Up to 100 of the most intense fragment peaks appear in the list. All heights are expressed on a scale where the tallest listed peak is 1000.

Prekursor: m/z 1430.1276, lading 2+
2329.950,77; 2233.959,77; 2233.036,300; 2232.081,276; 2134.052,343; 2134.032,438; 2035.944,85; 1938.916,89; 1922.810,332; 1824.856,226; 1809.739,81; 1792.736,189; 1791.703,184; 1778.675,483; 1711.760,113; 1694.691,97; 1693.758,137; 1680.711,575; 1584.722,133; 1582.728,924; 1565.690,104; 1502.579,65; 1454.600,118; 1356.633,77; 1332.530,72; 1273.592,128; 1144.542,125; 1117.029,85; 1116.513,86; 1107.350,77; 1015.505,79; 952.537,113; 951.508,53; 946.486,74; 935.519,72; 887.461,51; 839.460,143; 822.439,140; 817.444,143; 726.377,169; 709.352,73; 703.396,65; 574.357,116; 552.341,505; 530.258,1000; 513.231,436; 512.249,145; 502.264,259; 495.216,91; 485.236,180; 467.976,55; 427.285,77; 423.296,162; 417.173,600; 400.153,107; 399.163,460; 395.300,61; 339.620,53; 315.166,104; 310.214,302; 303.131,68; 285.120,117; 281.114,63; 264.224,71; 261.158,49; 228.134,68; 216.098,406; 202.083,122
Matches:
- NTSNIPVILEPET[+79.9663]EES[+79.9663]ENEFYIK[+4.0251] - firm
PTMs: phosphorylation on T13, phosphorylation on S16 and a SILAC label on K23; Calculated mass: 2858.2490 Da; Error: -2.9 ppm; Cleavages seen: 14 of 22; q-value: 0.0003; Residues whose order the peaks leave open: N1-T2, P6-V7, P11-S16, I22-K23
Annotation:
int SN 202.083
b(2) 216.098
int NI 228.134
y(2) 264.224
b(3)-H2O 285.120
b(3) 303.131
int IPV 310.214
int SNI 315.166
b(4)-H2O 399.163
b(4)-NH3 400.153
b(4) 417.173
int IPVI 423.296
y(3) 427.285
a(5) 502.264
b(5)-H2O 512.249
b(5)-NH3 513.231
b(5) 530.258
int PVILE 552.341
y(4) 574.357
y(5) 703.396
b(7)-NH3 709.352
b(7) 726.377
y(6) 817.444
b(8)-NH3 822.439
b(8) 839.460
b(9)-NH3 935.519
y(7) 946.486
b(9) 952.537
y(8)-H3PO4 1015.505
y(18)-H3PO4²⁺ 1116.513
y(9)-H3PO4 1144.542
y(10)-H3PO4 1273.592
y(11)-H3PO4 1454.600
y(13)-H3PO4 1680.711
y(13) 1778.675
y(14)-H3PO4 1809.739
y(15)-H3PO4 1922.810
y(16)-H3PO4 2035.944

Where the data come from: The sample was sourced from Homo sapiens. The peptides come from proteins digested with trypsin. Acquisition was done on Q Exactive HF-X. The peak lists were processed by MaxQuant, which moves fragments of known charge to their 1+ m/z.